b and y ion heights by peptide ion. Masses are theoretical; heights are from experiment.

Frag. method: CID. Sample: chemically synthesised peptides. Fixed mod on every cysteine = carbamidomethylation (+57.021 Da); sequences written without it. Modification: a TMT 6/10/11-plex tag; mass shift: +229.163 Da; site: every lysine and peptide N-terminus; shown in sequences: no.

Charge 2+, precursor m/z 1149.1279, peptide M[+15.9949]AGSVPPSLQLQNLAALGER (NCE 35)
mz 361.183 h 10 assignment y3
mz 377.206 h 10 assignment b1
mz 474.267 h 20 assignment y4
mz 505.264 h 20 assignment b3
mz 545.304 h 30 assignment y5
mz 592.296 h 90 assignment b4
mz 616.341 h 30 assignment y6
mz 663.380 h 60 assignment y12++
mz 691.365 h 220 assignment b5
mz 729.425 h 20 assignment y7
mz 803.949 h 160 assignment y15++
mz 843.468 h 30 assignment y8
mz 971.527 h 30 assignment y9
mz 972.502 h 20 assignment b8
mz 1084.611 h 60 assignment y10
mz 1085.586 h 40 assignment b9
mz 1212.670 h 40 assignment y11
mz 1213.645 h 30 assignment b10
mz 1325.754 h 30 assignment y12
mz 1326.729 h 20 assignment b11
mz 1412.786 h 40 assignment y13
mz 1454.787 h 10 assignment b12
mz 1509.838 h 60 assignment y14
mz 1606.891 h 999 assignment y15
mz 1705.960 h 40 assignment y16
mz 1752.952 h 10 assignment b15
mz 1792.992 h 20 assignment y17
mz 1850.013 h 30 assignment y18
mz 1921.050 h 30 assignment y19
mz 1937.073 h 10 assignment b17

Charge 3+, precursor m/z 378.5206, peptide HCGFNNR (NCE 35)
mz 145.085 h 10 assignment y2++
mz 175.119 h 70 assignment y1
mz 184.118 h 120 assignment b1++
mz 264.134 h 270 assignment b2++
mz 275.640 h 140 assignment y4++
mz 289.162 h 140 assignment y2
mz 292.644 h 300 assignment b3++
mz 304.151 h 30 assignment y5++
mz 366.178 h 270 assignment b4++
mz 367.229 h 999 assignment b1
mz 384.166 h 60 assignment y6++
mz 403.205 h 529 assignment y3
mz 423.200 h 110 assignment b5++
mz 480.221 h 40 assignment b6++
mz 527.260 h 40 assignment b2
mz 550.273 h 430 assignment y4
mz 584.281 h 100 assignment b3
mz 607.295 h 370 assignment y5
mz 731.350 h 10 assignment b4
mz 767.325 h 40 assignment y6

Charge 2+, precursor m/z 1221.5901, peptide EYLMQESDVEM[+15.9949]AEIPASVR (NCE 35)
mz 359.213 h 77 assignment b1
mz 522.276 h 307 assignment b2
mz 529.309 h 999 assignment y5
mz 635.360 h 538 assignment b3
mz 642.393 h 538 assignment y6
mz 766.401 h 384 assignment b4
mz 771.436 h 154 assignment y7
mz 842.473 h 230 assignment y8
mz 894.459 h 692 assignment b5
mz 989.508 h 154 assignment y9
mz 1023.502 h 692 assignment b6
mz 1110.534 h 230 assignment b7
mz 1118.551 h 230 assignment y10
mz 1225.561 h 538 assignment b8
mz 1324.629 h 384 assignment b9
mz 1332.646 h 77 assignment y12
mz 1419.678 h 230 assignment y13
mz 1453.672 h 461 assignment b10
mz 1548.721 h 230 assignment y14
mz 1600.707 h 77 assignment b11
mz 1671.744 h 77 assignment b12
mz 1676.780 h 77 assignment y15
mz 1800.787 h 230 assignment b13
mz 1807.820 h 77 assignment y16
mz 1913.871 h 461 assignment b14

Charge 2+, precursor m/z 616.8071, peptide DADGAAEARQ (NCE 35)
mz 287.651 h 10 assignment y5++
mz 303.178 h 20 assignment y2
mz 345.197 h 140 assignment b1
mz 374.215 h 440 assignment y3
mz 416.234 h 50 assignment b2
mz 503.257 h 60 assignment y4
mz 531.261 h 999 assignment b3
mz 543.773 h 599 assignment b9++
mz 574.294 h 130 assignment y5
mz 588.283 h 50 assignment b4
mz 659.320 h 170 assignment b5
mz 702.353 h 789 assignment y7
mz 730.357 h 170 assignment b6
mz 817.380 h 40 assignment y8
mz 859.399 h 719 assignment b7
mz 888.417 h 90 assignment y9
mz 930.437 h 120 assignment b8

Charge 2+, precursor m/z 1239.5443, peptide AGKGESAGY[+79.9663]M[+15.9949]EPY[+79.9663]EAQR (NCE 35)
mz 374.215 h 70 assignment y3
mz 503.257 h 60 assignment y4
mz 715.487 h 400 assignment b3
mz 745.757 h 160 assignment y11++
mz 746.287 h 100 assignment y5
mz 772.508 h 180 assignment b4
mz 843.340 h 859 assignment y6
mz 853.794 h 20 assignment y13++
mz 901.551 h 999 assignment b5
mz 988.583 h 260 assignment b6
mz 1052.941 h 20 assignment b14++
mz 1059.620 h 559 assignment b7
mz 1060.934 h 130 assignment y15++
mz 1088.459 h 120 assignment b15++
mz 1089.444 h 260 assignment y16++
mz 1116.641 h 150 assignment b8
mz 1119.418 h 240 assignment y8
mz 1359.671 h 220 assignment b9
mz 1362.447 h 80 assignment y9
mz 1419.469 h 220 assignment y10
mz 1490.506 h 90 assignment y11
mz 1506.706 h 70 assignment b10
mz 1577.538 h 280 assignment y12
mz 1635.749 h 549 assignment b11
mz 1706.581 h 10 assignment y13
mz 1763.602 h 140 assignment y14
mz 1975.831 h 20 assignment b13

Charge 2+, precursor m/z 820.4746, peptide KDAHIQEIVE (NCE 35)
mz 512.321 h 110 assignment b5++
mz 576.351 h 200 assignment b6++
mz 587.428 h 20 assignment b1
mz 640.872 h 909 assignment b7++
mz 697.414 h 999 assignment b8++
mz 702.455 h 190 assignment b2
mz 746.948 h 929 assignment b9++
mz 773.492 h 30 assignment b3
mz 867.457 h 10 assignment y7
mz 910.551 h 60 assignment b4
mz 938.494 h 60 assignment y8
mz 1023.635 h 70 assignment b5
mz 1151.694 h 10 assignment b6

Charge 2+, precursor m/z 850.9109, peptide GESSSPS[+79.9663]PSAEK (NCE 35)
mz 287.192 h 10 assignment b1
mz 376.276 h 150 assignment y1
mz 416.234 h 90 assignment b2
mz 503.266 h 70 assignment b3
mz 505.318 h 90 assignment y2
mz 576.355 h 80 assignment y3
mz 590.298 h 120 assignment b4
mz 663.387 h 70 assignment y4
mz 677.330 h 559 assignment b5
mz 707.819 h 20 assignment y11++
mz 760.440 h 999 assignment y5
mz 774.383 h 120 assignment b6
mz 927.439 h 100 assignment y6
mz 941.381 h 30 assignment b7
mz 1024.491 h 220 assignment y7
mz 1111.523 h 30 assignment y8
mz 1196.503 h 20 assignment b10
mz 1198.555 h 20 assignment y9
mz 1285.587 h 30 assignment y10
mz 1325.546 h 60 assignment b11

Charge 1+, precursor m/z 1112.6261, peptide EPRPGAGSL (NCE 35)
mz 359.213 h 20 assignment b1
mz 501.267 h 40 assignment y6
mz 612.367 h 40 assignment b3
mz 754.421 h 999 assignment y8
mz 981.531 h 20 assignment b8